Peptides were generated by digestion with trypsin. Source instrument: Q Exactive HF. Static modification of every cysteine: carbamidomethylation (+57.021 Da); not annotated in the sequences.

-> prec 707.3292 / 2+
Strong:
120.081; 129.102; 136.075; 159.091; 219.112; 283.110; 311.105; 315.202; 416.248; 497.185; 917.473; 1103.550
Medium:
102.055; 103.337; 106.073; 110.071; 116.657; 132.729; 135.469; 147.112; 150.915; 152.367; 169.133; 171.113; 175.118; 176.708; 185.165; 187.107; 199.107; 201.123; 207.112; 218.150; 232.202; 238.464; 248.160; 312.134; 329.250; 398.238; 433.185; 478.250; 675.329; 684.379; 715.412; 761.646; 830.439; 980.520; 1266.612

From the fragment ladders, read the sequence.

Precursor m/z 707.3292, charge 2+, neutral mass 1412.644 Da.

y series, C-terminal residue first, counted from water plus a proton (19.018):
y1 147.112: +128.094 = K
y2 218.150: +71.038 = A
y3 315.202: +97.052 = P
y4 416.248: +101.046 = T
y6 715.412: +299.164 = a gap that fits L/I + W (order open)
y7 830.439: +115.027 = D
y8 917.473: +87.034 = S
y9 1103.550: +186.077 = W
y10 1266.612: +163.062 = Y
Intact peptide (MH+) less the final y ion: 147.04 = M(+15.99)

b ladder from the N-terminus, baseline proton = 1.007:
b2 311.105: +310.098 = a gap that fits M(+15.99) + Y (order open)
b3 497.185: +186.080 = W

That gives M[+15.9949]YWSD<gap 299.164>TPAK; these steps do not settle the rest.

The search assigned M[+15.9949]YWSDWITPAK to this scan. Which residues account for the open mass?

299.164 = WI (calculated 299.163)
The whole peptide comes to 1412.643 Da, against 1412.644 measured.

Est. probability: 0.99
Peaks accounted for:
283.110	a2
315.202	y3
1103.550	y9
129.102	y1-H2O
917.473	y8
136.075	imm. Y
416.248	y4
311.105	b2
159.091	imm. W
497.185	b3
147.112	y1
715.412	y6
218.150	y2
1266.612	y10
830.439	y7
201.123	y2-NH3
675.329	parent-CH4SO++
433.185	b3-CH4SO
199.107	int. TP
171.113	int. TP-CO
398.238	y4-H2O